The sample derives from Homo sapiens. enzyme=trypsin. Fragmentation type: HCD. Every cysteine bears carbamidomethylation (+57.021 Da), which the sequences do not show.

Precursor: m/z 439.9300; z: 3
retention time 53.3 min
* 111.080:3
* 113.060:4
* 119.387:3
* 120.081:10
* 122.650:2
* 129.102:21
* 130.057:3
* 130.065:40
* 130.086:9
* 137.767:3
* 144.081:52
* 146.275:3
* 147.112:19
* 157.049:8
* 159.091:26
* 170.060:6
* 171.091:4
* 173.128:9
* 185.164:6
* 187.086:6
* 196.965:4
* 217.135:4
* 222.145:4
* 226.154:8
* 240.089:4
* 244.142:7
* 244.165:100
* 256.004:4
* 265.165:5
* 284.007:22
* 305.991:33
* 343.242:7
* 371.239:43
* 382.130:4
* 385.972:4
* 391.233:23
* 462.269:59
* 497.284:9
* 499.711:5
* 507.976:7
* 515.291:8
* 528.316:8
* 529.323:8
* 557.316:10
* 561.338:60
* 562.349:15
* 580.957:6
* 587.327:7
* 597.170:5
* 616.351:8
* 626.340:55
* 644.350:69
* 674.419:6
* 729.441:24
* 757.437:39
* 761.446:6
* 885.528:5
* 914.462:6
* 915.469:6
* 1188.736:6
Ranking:
1) RTLWSLVAFPK (prob. 0.90)
Source protein: Cullin-5 (CUL5, Q93034) | Organism: Homo sapiens | Residues whose order the peaks leave open: R1-L3
Assignments:
120.081  immonium F
129.102  y(1)-H2O
130.086  y(1)-NH3
147.112  y(1)
159.091  immonium W
226.154  y(2)-H2O
244.165  y(2)
343.242  a(3)
371.239  b(3)
391.233  y(3)
462.269  y(4)
529.323  a(4)
557.316  b(4)
561.338  y(5)
616.351  a(5)
626.340  b(5)-H2O
644.350  b(5)
674.419  y(6)
729.441  a(6)
757.437  b(6)
761.446  y(7)